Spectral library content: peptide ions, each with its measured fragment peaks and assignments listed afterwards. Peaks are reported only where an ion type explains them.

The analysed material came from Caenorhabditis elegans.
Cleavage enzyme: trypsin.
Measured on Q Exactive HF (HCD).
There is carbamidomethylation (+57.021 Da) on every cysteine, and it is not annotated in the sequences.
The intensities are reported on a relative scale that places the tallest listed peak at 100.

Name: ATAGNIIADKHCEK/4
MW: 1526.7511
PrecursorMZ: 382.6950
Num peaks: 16
110.07 15 imm. H
129.07 12 int. AG
129.10 100 y(1)-H2O
130.09 10 y(1)-NH3
145.10 47 a(2)
147.11 16 y(1)
155.08 11 b(2)-H2O
173.09 9 b(2)
226.12 12 b(3)-H2O
351.17 11 y(5)++
436.18 15 y(3)
444.20 29 y(7)++
500.75 14 y(8)++
573.24 29 y(4)
887.40 13 y(7)
1000.48 10 y(8)
Confidence: 0.99

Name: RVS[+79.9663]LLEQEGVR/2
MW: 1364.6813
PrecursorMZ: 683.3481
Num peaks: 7
175.12 8 y(1)
256.18 2 b(2)
325.20 3 b(3)-H3PO4
331.21 3 y(3)
588.31 3 y(5)
634.36 100 precursor-H3PO4++
943.52 2 y(8)
Confidence: 0.99